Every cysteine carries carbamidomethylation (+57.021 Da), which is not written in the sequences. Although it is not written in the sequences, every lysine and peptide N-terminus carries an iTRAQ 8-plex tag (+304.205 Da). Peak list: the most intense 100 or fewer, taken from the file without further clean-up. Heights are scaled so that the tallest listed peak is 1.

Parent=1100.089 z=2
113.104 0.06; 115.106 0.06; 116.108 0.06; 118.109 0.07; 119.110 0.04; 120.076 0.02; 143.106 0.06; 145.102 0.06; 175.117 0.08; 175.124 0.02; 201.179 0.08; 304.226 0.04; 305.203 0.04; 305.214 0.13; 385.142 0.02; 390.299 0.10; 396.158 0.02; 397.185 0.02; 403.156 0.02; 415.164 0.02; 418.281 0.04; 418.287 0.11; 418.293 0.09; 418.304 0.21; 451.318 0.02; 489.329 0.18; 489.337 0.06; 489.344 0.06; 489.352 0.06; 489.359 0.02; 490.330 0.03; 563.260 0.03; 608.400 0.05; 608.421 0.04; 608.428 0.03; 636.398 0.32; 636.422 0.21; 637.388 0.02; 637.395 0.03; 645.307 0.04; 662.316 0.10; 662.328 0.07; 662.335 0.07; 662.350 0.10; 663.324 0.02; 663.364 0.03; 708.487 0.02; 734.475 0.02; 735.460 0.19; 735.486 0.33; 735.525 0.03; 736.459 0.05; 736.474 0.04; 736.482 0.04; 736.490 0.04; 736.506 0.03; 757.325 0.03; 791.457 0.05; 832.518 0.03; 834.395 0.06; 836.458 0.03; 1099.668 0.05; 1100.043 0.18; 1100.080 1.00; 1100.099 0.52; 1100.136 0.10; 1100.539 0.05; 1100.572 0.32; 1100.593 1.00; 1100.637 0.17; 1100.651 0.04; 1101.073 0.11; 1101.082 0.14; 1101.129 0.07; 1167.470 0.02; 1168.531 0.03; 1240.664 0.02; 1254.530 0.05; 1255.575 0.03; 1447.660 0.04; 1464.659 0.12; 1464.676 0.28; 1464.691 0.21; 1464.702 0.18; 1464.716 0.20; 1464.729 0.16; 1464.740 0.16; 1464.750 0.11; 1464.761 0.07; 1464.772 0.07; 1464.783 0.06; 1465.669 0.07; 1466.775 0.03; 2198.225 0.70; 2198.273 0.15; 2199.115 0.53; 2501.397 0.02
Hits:
1) IAFVPISGFEGDNMIER (almost certain)
Modified residues: only the fixed ones
Calculated mass: 2198.1348 Da
Share of listed intensity explained: 20%
Bond coverage: 8 of 16
Observed mass: 2198.163 Da
Residues the ladder does not order: S7-D12, N13-E16
Peaks accounted for: p 2199.115; b3 636.398; y13 1464.676; b4 735.460; a1 390.299; b1 418.293; y1 175.117; tag reporter 118.109; y5 662.328; b2 489.337; tag reporter 115.106; tag reporter 116.108; tag reporter 113.104; a3 608.400; b4 13C 736.459; y11 1254.530; y13-NH3 1447.660; y5-NH3 645.307; tag reporter 119.110; b5 832.518

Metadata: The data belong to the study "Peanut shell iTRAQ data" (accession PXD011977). The specimen is from Arachis hypogaea. Sample details: run type: fraction series; material: shell; extract: high-pH reversed-phase peptide fraction; itraq channels: mixed treatment conditions. Digestion: trypsin. Instrument = TripleTOF 5600.